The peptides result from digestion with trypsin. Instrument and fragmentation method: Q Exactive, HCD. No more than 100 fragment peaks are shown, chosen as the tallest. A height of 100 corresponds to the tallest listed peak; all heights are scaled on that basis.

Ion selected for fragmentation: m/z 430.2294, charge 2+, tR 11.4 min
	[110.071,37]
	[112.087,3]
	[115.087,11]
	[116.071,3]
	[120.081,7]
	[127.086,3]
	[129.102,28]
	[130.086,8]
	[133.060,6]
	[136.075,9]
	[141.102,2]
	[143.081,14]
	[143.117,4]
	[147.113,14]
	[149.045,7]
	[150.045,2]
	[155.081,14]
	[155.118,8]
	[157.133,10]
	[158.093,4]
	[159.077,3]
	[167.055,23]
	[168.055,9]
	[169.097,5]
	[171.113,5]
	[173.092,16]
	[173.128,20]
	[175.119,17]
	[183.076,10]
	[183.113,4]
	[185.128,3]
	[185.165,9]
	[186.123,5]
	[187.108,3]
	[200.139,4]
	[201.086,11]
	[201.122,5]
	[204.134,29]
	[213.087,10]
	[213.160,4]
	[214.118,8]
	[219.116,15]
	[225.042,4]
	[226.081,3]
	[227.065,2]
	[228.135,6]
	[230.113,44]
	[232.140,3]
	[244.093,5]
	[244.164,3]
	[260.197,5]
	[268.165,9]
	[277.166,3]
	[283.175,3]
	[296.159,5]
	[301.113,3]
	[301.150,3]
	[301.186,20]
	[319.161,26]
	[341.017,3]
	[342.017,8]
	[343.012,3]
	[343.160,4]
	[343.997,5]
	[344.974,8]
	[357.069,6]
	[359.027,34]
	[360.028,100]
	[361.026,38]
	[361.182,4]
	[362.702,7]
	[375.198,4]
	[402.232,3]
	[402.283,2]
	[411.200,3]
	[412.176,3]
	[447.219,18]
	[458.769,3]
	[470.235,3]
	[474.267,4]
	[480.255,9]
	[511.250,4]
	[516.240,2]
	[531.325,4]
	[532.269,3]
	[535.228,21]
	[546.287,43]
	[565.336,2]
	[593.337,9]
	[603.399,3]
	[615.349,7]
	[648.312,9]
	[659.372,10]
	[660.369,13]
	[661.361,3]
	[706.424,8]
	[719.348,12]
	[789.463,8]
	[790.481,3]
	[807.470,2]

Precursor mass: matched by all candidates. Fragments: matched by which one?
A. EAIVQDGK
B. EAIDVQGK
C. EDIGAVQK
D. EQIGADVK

Best fit: A
Matched b and y ions stand at 7 for A, 5 for B, 1 for C and 1 for D.

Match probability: 99%
Peaks accounted for:
147.113 → y1
204.134 → y2
319.161 → y3
447.219 → y4
546.287 → y5
659.372 → y6
201.086 → b2
129.102 → y1-H2O
130.086 → y1-NH3
186.123 → y2-H2O
187.108 → y2-NH3
301.150 → y3-H2O
183.076 → b2-H2O
296.159 → b3-H2O
173.092 → a2